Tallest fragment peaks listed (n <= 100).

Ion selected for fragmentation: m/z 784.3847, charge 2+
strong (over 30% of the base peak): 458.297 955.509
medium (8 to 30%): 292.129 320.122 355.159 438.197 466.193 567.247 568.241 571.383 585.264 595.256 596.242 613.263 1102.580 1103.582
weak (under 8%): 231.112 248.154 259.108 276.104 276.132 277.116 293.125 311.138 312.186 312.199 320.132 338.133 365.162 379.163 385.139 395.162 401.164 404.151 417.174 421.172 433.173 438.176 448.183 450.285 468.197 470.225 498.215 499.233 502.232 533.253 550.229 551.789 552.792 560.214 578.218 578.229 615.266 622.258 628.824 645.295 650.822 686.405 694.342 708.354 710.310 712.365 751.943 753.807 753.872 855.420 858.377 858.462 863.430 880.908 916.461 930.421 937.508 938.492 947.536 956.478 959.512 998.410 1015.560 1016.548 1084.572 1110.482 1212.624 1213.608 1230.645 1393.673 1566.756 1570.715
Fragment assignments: 458.30 is y4; 571.38 is y5 +I; 686.41 is y6 +D; 858.46 is y8 +GD; 955.51 is y9 +P; 1102.58 is y10 +F; 551.79 is y10^2; 1230.65 is y11 +Q; 1393.67 is y12 +Y; 338.13 is b3 +SSY; 466.19 is b4 +Q; 613.26 is b5 +F; 710.31 is b6 +P; 1110.48 is b10; 937.51 is y9-H2O; 938.49 is y9-NH3; 1084.57 is y10-H2O; 1212.62 is y11-H2O; 1213.61 is y11-NH3; 320.12 is b3-H2O; 448.18 is b4-H2O; 595.26 is b5-H2O; 596.24 is b5-NH3; 438.20 is a4; 585.26 is a5; 276.13 is int QF; 292.13 is int YQ; 379.16 is int SYQ; 401.16 is int GDDI; 417.17 is int FPGD
Putative IDs:
- SSYQFPGDDIPITK [secure]
Mods: none; Calculated monoisotopic mass: 1566.7566 Da; Cleavages seen: 8 of 13; Source protein: Elongation factor Tu (tufA, Q99QM0); Protein positions: 159-172; Protein's organism: Caulobacter vibrioides; Termini: one end was not made by the enzyme; Order not fixed by the main ion series: G7-D8, P11-K14

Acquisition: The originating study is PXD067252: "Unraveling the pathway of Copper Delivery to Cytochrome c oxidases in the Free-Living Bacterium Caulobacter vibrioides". The sample was obtained from Caulobacter vibrioides NA1000. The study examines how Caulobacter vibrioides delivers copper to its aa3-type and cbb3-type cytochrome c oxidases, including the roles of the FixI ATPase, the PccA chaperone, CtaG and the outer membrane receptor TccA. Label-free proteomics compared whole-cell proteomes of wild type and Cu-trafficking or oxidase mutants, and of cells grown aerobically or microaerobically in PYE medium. Proteolytic enzyme: trypsin. Instrument = timsTOF Pro.